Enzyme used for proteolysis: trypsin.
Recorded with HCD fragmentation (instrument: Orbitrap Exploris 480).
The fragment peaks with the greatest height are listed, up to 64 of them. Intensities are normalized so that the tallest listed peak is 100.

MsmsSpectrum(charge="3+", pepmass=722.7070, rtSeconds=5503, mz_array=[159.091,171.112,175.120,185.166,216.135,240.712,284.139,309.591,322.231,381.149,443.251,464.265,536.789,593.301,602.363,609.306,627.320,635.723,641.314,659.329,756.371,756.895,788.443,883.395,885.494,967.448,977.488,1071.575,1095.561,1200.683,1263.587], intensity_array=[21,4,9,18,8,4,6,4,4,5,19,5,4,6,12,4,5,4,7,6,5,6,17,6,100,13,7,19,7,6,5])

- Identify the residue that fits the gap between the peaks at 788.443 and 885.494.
  Gap 97.051: proline (P), residue mass 97.053.

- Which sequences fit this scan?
  - IVGGHEASESKWPWQVSLR 0.99

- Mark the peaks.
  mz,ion
159.091,imm W
175.120,y1
185.166,a2
216.135,int SK
284.139,int WP
443.251,y7++
464.265,b5
593.301,b6
602.363,y5
641.314,b12++
788.443,y6
885.494,y7
967.448,b10
977.488,y17++
1071.575,y8
1095.561,b11